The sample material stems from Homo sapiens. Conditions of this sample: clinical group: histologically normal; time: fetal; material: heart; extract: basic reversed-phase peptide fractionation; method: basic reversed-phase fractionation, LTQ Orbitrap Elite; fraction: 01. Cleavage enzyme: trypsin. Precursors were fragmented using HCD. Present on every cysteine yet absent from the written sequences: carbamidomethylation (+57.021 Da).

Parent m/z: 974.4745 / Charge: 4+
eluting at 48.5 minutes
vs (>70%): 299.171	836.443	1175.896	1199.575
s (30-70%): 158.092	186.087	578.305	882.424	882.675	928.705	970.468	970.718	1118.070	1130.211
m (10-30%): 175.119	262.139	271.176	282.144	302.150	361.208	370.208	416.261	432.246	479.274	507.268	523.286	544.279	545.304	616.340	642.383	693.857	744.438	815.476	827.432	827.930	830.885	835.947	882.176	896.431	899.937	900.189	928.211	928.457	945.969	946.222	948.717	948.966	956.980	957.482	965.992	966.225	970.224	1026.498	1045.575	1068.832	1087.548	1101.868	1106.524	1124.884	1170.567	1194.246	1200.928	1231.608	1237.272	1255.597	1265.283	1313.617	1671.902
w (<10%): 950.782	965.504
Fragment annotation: y1+ +R at 175.119, y3+ +LQ at 416.261, y4+ +E at 545.304, y5+ +A at 616.340, y6+ +K at 744.438, y7+ +A at 815.476, y9+ +TE at 1045.575, y9++ at 523.286, y18++ at 1118.070, y20++ +CD at 1255.597, y26+++ at 1068.832, y27+++ +L at 1106.524, y28+++ +A at 1130.211, y29+++ +H at 1175.896, y30+++ +A at 1199.575, y30++++ at 899.937, y31+++ +L at 1237.272, y31++++ at 928.211, y32++++ +A at 945.969, b2+ +NA at 186.087, b3+ +L at 299.171, b4+ +A at 370.208, b5+ +H at 507.268, b6+ +A at 578.305, b15++ at 830.885, b24+++ at 950.782, b3-NH3+ at 282.144, a2+ at 158.092, a3+ at 271.176, a5+ at 479.274, prec-NH3++++ at 970.224, y30++++ M+1 at 900.189, y31++++ M+1 at 928.457, y31++++ M+2 at 928.705, y32++++ M+1 at 946.222, prec-NH3++++ M+1 at 970.468, prec-NH3++++ M+2 at 970.718
Candidate sequences:
1) NALAHALQSARHDCDLLREQYEEETEAKAELQR (prob. 90%)
Modified residues: only the fixed ones | Share of listed intensity explained: 63% | Precursor neutral mass: 3893.869 Da